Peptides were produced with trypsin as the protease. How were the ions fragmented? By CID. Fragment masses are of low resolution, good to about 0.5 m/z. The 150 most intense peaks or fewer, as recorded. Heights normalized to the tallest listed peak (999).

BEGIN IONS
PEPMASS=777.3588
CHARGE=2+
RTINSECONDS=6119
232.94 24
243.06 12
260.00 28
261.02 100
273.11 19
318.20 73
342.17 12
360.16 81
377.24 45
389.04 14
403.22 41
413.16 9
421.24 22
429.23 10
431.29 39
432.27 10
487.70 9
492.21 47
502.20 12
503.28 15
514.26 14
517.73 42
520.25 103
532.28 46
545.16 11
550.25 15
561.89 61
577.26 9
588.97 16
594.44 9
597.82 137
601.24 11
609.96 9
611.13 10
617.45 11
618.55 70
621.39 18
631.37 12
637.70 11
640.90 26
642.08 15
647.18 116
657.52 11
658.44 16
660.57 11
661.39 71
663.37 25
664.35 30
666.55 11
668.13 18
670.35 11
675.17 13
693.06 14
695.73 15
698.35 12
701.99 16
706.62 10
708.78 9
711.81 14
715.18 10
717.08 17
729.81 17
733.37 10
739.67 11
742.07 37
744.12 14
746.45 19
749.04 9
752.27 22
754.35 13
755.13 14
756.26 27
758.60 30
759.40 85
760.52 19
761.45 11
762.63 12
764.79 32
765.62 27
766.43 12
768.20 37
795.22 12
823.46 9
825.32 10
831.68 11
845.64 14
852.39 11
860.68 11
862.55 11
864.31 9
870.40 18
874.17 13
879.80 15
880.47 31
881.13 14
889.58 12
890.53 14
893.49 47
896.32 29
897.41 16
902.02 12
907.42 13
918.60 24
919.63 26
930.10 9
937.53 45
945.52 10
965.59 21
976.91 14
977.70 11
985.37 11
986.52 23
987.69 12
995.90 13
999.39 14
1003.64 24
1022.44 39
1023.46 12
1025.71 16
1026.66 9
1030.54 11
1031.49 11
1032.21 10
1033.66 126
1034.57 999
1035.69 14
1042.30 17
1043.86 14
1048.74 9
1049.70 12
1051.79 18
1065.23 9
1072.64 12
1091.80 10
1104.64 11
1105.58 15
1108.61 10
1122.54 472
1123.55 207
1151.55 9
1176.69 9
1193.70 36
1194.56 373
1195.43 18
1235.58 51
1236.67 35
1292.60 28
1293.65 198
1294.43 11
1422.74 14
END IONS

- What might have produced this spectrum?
  MEVC[Carbamidomethyl]PYLEETFK[Label:13C(6)15N(2)]
Assignment confidence: near certain

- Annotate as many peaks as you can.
  b2 261.02 | b3 360.16 | y3 403.22 | a4 492.21 | y8++ 517.73 | b4 520.25 | y4 532.28 | y9++ 597.82 | y10++ 647.18 | y5 661.39 | a6 752.27 | b7 893.49 | y7-H2O 919.63 | y7 937.53 | b8 1022.44 | b8 13C 1023.46 | y8 1034.57 | y8 13C 1035.69 | y9 1194.56 | y9 13C 1195.43 | y10 1293.65

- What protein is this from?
  HTH hxlR-type domain-containing protein (NWMN_2027, A0A0H3K9R2), residues 2 to 13.

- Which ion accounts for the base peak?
  m/z 1034.57 is due to y8, that is, the last 8 residues (PYLEETFK), charge 1+.

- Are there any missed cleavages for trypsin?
  Missed cleavages: none.

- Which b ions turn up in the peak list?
  b2, b3, b4, b7 and b8.